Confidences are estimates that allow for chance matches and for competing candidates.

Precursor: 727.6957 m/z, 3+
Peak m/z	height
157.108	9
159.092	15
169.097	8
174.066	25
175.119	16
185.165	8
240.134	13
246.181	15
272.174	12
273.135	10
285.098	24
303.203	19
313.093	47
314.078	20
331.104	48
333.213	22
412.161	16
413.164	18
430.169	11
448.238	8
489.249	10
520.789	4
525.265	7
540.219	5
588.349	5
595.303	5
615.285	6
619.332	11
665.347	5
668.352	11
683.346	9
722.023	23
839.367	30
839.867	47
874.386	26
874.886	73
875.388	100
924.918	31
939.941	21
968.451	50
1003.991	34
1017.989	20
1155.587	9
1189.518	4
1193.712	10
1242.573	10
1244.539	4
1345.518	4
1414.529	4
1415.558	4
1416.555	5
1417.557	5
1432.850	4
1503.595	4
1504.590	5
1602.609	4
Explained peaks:
246.181,y2 +VK
303.203,y3 +G
595.303,y5 +YE
668.352,b5
939.941,b14 2+
968.451,b15 2+ +G
1017.989,b16 2+ +V
1003.991,y16-H2O 2+
722.023,precursor-NH3 3+
159.092,W immonium
Ranking:
1. RPWVEYENVRQEYEGVK, probability 0.90
Modified residues: none; Backbone bonds with an ion: 5 of 16; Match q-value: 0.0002; Protein: Structural maintenance of chromosomes protein 5 (Smc5, Q8CG46); Protein's organism: Mus musculus; Order taken from the database: R1-E5, Y6-E12, Y13-E14

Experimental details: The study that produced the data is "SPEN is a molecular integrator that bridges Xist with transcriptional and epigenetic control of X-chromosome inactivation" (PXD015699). The biological material was derived from Mus musculus. The sample: material: nuclear extract; extract: GFP-trap immunoprecipitate. Digestion of the proteins employed trypsin. Mass spectrometer Q Exactive HF-X, fragmentation HCD.